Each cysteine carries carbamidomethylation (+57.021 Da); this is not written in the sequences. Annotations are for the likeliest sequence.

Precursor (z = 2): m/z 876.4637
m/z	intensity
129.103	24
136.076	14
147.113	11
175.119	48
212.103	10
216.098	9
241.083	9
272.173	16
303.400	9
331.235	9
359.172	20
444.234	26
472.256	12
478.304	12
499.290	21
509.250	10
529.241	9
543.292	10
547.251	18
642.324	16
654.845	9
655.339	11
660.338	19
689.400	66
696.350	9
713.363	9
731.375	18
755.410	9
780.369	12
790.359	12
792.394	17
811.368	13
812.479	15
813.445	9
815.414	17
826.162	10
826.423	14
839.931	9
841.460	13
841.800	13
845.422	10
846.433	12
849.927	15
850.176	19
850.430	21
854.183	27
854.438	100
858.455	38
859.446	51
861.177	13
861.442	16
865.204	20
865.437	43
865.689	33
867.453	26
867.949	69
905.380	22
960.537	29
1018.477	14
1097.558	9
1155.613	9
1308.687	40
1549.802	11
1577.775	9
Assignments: 175.119 y1+; 444.234 b3+; 472.256 y9-NH3++; 499.290 y5-H2O+; 509.250 b8++; 543.292 internal PQAFV; 654.845 y12++; 655.339 b5+; 696.350 b12++; 792.394 b6+; 846.433 y8-NH3+; 867.453 precursor-H2O++; 867.949 precursor-NH3++; 960.537 y9+; 1308.687 y12+; 1549.802 a14+; 1577.775 b14+
Peptide: TWRPNHPQAFVGSVR (prob. 90%)
PTMs: none | Molecular formula: C79H118N26O20 | Explained intensity: 29% | Backbone bonds with an ion: 6 of 14 | Protein: Thyroid transcription factor 1-associated protein 26 (CCDC59, Q9P031) | Location: 36-50 | Order taken from the database: T1-R3, P4-N5, P7-Q8, A9-G12, S13-V14

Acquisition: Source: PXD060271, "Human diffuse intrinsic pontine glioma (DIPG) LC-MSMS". The analysed material came from Homo sapiens. Conditions of this sample: material: cells; extract: anti-Flag immunoprecipitation. The enzyme used for digestion was trypsin. The instrument was Q Exactive HF, and the fragmentation method was HCD.